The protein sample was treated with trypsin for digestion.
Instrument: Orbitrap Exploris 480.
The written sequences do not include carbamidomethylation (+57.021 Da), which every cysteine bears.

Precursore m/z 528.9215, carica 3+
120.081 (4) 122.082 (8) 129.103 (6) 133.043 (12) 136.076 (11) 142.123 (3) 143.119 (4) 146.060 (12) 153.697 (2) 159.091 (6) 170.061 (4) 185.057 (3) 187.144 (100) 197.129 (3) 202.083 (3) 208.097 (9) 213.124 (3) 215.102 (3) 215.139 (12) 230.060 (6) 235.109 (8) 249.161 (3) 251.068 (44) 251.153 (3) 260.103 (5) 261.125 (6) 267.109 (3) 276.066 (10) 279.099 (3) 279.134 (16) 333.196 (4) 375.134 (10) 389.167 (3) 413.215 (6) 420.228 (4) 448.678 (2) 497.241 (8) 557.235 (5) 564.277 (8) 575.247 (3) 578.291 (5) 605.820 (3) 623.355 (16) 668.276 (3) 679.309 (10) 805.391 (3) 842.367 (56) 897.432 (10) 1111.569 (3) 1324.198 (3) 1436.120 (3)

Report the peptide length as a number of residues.
The peptide has 13 residues.

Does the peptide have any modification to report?
Nope.

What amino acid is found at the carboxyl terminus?
K, that is, lysine.

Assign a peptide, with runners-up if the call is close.
1. CDVVTINCPLHEK - 0.99

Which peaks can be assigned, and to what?
ion	m/z
y1-H2O	129.103
a1	133.043
b2	276.066
b3	375.134
y3	413.215
y8-NH3++	497.241
b5-H2O	557.235
b5	575.247
y10++	605.820
y5	623.355
y7	897.432
y9	1111.569

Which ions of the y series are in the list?
y3, y5, y7, y9 and y10.

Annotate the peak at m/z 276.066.
What appears at m/z 276.066 is b2, namely the first 2 residues (CD), charge 1+.